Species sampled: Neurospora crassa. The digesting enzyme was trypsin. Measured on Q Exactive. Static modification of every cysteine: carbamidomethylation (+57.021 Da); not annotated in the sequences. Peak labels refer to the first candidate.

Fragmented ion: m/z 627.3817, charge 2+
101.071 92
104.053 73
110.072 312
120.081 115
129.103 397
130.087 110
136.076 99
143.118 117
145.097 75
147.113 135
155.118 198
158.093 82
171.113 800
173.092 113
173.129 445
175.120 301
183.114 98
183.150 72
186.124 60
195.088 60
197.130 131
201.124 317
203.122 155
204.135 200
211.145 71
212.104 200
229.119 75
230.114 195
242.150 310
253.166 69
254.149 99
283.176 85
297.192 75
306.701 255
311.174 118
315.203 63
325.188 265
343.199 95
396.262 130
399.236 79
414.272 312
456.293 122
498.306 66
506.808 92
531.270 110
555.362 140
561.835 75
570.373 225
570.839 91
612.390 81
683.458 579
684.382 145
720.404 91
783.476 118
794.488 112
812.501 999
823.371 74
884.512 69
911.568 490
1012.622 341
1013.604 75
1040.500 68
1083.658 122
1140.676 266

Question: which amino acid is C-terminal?
Lysine (K).

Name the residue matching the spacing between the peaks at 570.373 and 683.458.
The step is 113.085; leucine or isoleucine (L/I) has residue mass 113.084 and matches it.

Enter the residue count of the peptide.
12 residues.

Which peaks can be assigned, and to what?
- y1, 147.113
- y2, 204.135
- y4, 414.272
- y5, 570.373
- y6, 683.458
- y7, 812.501
- y8, 911.568
- y8²⁺, 456.293
- y9, 1012.622
- y9²⁺, 506.808
- y10, 1083.658
- y11, 1140.676
- y11²⁺, 570.839
- b2, 171.113
- b3, 242.150
- b4, 343.199
- y1-H2O, 129.103
- y1-NH3, 130.087
- y2-H2O, 186.124
- y4-H2O, 396.262
- y7-H2O, 794.488
- y11-H2O²⁺, 561.835
- b4-H2O, 325.188
- a2, 143.118
- a4, 315.203
- int. AT-CO, 145.097
- int. AT, 173.092
- int. TV-CO, 173.129
- int. TV-H2O, 183.114
- int. PL-CO, 183.150
- int. TV, 201.124
- int. PL, 211.145
- int. GAT-H2O, 212.104
- int. VE, 229.119
- int. GAT, 230.114
- int. ELR, 399.236
- int. VELR, 498.306

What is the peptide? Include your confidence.
LGATVELRPLGK (confidence 99%)

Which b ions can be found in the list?
b2, b3 and b4.

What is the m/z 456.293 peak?
The ion at m/z 456.293 is y8²⁺, corresponding to the last 8 residues (VELRPLGK), charge 2+.

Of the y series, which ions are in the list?
y1, y2, y4, y5, y6, y7, y8, y9, y10 and y11.

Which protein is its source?
Glutamate carboxypeptidase (NCU07153, Q1K5Y1), residues 113 to 124.